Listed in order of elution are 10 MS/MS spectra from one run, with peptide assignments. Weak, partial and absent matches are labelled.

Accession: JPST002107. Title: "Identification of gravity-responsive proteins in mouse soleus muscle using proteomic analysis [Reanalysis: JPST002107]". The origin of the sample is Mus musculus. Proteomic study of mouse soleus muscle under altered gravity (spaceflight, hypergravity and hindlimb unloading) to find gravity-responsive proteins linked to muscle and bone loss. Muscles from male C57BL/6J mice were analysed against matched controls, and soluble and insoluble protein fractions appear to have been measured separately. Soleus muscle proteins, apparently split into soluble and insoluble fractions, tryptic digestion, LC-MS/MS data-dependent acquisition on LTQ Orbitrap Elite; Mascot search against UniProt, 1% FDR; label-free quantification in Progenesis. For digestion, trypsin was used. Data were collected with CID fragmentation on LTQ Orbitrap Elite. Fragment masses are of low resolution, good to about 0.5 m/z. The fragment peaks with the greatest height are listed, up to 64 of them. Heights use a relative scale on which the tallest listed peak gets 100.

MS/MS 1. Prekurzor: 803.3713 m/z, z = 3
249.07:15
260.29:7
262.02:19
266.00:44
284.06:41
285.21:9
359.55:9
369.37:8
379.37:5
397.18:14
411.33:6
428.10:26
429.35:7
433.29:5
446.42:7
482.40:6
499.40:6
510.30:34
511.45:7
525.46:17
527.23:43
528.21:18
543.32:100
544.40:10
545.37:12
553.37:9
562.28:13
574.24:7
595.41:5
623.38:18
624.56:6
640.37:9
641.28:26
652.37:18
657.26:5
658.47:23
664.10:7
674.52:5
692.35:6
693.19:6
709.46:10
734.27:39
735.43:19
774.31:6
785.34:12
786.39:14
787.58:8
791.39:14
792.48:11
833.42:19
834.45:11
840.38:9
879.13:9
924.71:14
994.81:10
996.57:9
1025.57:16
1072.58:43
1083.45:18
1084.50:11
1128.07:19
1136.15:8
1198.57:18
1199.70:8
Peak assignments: none made
Peptide call: unidentified

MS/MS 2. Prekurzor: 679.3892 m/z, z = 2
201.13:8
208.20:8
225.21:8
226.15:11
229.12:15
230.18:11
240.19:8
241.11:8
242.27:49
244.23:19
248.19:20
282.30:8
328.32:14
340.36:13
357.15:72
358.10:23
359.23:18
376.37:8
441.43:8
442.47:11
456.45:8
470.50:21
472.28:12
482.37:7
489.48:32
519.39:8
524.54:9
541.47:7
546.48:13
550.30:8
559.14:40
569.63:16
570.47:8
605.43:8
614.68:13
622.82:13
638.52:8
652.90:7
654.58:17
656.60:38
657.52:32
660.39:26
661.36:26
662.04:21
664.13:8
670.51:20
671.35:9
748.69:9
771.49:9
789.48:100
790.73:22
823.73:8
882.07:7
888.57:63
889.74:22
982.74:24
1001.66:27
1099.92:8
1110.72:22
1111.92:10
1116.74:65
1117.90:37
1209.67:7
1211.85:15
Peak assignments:
  248.19 y2
  376.37 y3
  489.48 y4
  789.48 y6
  888.57 y7
  1001.66 y8
  1116.74 y9
  559.14 y9²⁺
  242.27 b2
  357.15 b3
  470.50 b4
  982.74 b8
  1110.72 b9
  1211.85 b10
  472.28 y4-NH3
  771.49 y6-H2O
  225.21 b2-NH3
  340.36 b3-NH3
  442.47 a4
  541.47 a5
  670.51 parent-H2O²⁺
  358.10 b3 iso1
  889.74 y7 iso1
  1111.92 b9 iso1
  1117.90 y9 iso1
Peptide call: LQDLVDK[Carbamidomethyl]LQTK - 65%; or LQDLVD[Carbamidomethyl]KLQTK - 10%
Localization is not certain.

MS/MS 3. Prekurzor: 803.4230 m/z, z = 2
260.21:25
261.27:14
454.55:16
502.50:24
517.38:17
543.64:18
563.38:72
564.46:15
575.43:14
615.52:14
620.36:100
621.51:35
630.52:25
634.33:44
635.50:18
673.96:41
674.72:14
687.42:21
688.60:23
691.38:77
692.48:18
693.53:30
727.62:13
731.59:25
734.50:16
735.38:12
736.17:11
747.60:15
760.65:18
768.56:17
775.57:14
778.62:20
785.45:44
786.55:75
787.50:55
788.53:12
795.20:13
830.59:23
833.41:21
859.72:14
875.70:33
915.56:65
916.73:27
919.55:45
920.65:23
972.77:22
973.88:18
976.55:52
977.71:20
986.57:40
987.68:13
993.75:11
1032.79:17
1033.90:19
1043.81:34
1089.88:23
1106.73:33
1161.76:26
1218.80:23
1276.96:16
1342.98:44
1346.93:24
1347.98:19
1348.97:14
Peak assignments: none made
Peptide call: unidentified

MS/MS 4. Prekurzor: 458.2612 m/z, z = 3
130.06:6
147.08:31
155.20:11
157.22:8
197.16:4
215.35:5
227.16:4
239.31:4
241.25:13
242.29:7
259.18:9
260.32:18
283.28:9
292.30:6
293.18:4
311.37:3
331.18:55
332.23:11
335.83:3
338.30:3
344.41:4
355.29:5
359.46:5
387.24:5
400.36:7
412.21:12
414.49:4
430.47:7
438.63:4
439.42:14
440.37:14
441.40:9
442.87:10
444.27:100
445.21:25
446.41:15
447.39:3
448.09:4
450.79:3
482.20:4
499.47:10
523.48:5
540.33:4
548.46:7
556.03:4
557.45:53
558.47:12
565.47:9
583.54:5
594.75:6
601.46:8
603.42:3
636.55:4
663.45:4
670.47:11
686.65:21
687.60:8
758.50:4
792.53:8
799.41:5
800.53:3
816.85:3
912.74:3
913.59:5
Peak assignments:
  147.08 y1
  260.32 y2
  331.18 y3
  444.27 y4
  686.65 y6
  601.46 y10²⁺
  283.28 b2-NH3
  412.21 b3-NH3
  557.45 y5 or b9²⁺
  445.21 y4 iso1
  687.60 y6 iso1
Peptide call: [Carbamyl]-KKEEEELIALK - 75%; or K[Carbamyl]KEEEELIALK - 10%
Localization is not certain.

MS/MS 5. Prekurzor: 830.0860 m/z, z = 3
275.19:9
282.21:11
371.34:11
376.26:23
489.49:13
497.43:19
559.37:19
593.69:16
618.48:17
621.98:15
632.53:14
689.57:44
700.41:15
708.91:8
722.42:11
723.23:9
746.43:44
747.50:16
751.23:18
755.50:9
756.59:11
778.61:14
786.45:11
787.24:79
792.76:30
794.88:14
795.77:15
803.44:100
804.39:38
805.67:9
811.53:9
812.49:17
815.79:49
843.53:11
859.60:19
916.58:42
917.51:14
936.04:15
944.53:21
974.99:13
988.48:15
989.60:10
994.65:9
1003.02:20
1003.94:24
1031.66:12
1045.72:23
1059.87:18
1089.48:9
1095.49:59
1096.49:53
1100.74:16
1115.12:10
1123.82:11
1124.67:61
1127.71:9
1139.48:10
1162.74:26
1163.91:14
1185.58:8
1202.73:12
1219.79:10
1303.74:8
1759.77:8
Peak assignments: none made
Peptide call: no peptide assigned

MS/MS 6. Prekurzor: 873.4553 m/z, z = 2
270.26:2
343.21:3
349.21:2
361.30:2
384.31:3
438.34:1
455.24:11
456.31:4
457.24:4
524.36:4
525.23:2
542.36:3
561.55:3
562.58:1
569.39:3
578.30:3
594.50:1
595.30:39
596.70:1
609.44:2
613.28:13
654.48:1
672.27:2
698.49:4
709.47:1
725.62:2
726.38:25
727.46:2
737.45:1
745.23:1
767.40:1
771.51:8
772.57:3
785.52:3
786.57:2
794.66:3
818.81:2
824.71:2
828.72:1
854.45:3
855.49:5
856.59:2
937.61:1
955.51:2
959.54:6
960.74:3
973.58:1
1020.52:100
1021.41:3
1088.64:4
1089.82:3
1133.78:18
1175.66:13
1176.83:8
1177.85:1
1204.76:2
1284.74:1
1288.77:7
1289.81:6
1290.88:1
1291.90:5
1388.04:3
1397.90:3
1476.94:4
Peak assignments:
  349.21 y3
  737.45 y6
  794.66 y7
  1020.52 y9
  1133.78 y10
  1204.76 y11
  1476.94 y14
  384.31 b3
  455.24 b4
  542.36 b5
  613.28 b6
  726.38 b7
  1284.74 b12
  1397.90 b13
  524.36 b5-H2O
  595.30 b6-H2O
  698.49 a7
  456.31 b4 iso1
  727.46 b7 iso1
  1021.41 y9 iso1
Peptide call: [Carbamidomethyl]-VLNASAIPEGQFIDSK - 70%

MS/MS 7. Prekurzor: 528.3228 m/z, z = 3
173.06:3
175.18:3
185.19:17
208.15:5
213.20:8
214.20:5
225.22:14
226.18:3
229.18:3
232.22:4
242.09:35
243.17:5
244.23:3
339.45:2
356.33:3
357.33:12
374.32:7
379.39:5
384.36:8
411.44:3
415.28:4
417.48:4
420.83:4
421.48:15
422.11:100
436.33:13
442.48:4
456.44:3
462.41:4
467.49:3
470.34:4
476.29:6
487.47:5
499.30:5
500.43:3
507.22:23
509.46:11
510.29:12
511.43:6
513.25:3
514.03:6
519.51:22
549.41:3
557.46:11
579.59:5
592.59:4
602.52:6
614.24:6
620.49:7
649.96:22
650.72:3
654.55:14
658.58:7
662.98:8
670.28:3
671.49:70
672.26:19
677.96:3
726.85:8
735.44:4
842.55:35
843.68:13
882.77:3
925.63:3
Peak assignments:
  658.58 y5
  557.46 y9²⁺
  614.24 y10²⁺
  671.49 y11²⁺
  242.09 b2
  357.33 b3
  470.34 b4
  925.63 b8
  225.22 b2-NH3
Peptide call: LQDLVDKLQVK[Carbamidomethyl]VK - 30%; or LQDLVD[Carbamidomethyl]KLQVKVK - 25%; or LQDLVDK[Carbamidomethyl]LQVKVK - 15%
Localization is not certain.

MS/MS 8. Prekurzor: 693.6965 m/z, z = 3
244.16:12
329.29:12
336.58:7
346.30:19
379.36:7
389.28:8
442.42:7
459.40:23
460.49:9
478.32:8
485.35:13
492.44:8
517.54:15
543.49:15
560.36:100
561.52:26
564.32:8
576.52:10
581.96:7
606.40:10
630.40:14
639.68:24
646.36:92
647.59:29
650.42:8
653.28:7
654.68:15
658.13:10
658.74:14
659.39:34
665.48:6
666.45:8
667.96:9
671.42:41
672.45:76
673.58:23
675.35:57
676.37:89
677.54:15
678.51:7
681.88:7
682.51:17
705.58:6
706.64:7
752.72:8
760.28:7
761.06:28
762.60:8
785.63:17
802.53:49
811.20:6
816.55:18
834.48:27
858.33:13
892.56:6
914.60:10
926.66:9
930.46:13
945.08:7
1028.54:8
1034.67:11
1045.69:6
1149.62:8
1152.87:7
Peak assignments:
  346.30 y2
  459.40 y3
  560.36 y4
  802.53 y6
  930.46 y7
  1045.69 y8
  752.72 y12²⁺
  926.66 y15²⁺
  576.52 b5
  705.58 b6
  834.48 b7
  1034.67 b9
  1149.62 b10
  639.68 b11²⁺
  811.20 b14²⁺
  329.29 y2-NH3
  442.42 y3-NH3
  671.42 y5-H2O
  672.45 y5-NH3
  816.55 b7-H2O
  460.49 y3 iso1
  561.52 y4 iso1
  673.58 y5-NH3 iso1
Peptide call: VKNAYEESLDQLETLK[Carbamyl]R - 90%
PTMs: carbamylation on K16
Chemical formula: C89H147N25O32
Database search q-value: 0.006

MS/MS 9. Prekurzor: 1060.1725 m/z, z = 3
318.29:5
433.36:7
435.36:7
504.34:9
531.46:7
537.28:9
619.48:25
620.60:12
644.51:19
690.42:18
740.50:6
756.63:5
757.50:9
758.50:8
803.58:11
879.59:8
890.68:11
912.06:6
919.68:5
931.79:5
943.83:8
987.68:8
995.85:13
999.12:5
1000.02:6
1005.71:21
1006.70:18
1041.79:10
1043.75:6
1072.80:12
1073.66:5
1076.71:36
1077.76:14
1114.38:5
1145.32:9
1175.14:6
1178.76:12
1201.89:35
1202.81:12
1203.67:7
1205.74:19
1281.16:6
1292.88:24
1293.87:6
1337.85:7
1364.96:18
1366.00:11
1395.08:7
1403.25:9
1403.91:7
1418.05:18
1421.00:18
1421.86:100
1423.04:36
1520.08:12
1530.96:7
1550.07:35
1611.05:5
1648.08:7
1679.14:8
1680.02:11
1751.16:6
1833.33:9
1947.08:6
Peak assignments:
  433.36 y3
  504.34 y4
  619.48 y5
  803.58 y7
  890.68 y8
  1005.71 y9
  1076.71 y10
  1205.74 y11
  1292.88 y12
  1421.00 y13
  1520.08 y14
  1648.08 y15
  318.29 b3
  531.46 b9²⁺
  1418.05 b12
  1530.96 b13
  879.59 b15²⁺
  943.83 b16²⁺
  1337.85 b24²⁺
  1403.91 y13-NH3
  1421.86 y25-H2O²⁺
  1043.75 b9-H2O
  919.68 a8
  690.42 y6 or b6
  620.60 y5 iso1
  1077.76 y10 iso1
  1293.87 y12 iso1
Peptide call: M[Oxidation]VALMQEKNDLQLQVQSEADSLADAEER via the M+1 peak - 40%; or M[Oxidation]VALMQEKNDLQLQVQ[Deamidated]SEADSLADAEER - 15%; or M[Oxidation]VALMQEKNDLQLQ[Deamidated]VQSEADSLADAEER - 10%; or M[Oxidation]VALMQEKN[Deamidated]DLQLQVQSEADSLADAEER - 10%

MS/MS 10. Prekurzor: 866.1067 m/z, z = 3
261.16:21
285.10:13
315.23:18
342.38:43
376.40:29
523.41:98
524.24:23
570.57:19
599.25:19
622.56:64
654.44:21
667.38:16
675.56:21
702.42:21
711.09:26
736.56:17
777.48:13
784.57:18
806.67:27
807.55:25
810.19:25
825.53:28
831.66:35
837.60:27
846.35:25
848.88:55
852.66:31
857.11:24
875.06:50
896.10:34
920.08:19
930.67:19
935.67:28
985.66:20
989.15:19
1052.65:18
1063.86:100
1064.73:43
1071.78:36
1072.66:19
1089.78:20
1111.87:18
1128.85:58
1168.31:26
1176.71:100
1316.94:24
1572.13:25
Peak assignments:
  376.40 y3
  523.41 y4
  622.56 y5
  806.67 y7
  935.67 y8
  1063.86 y9
  1176.71 y10
  654.44 b11²⁺
  711.09 b12²⁺
  831.66 b14²⁺
  896.10 b15²⁺
  852.66 b7-H2O
  524.24 y4 iso1
  1064.73 y9 iso1
Peptide call: [Carbamyl]-NNIDKLEGDHQLIQEALVFDNK - 55%; or NNIDK[Carbamyl]LEGDHQLIQEALVFDNK - 25%
Localization is not certain.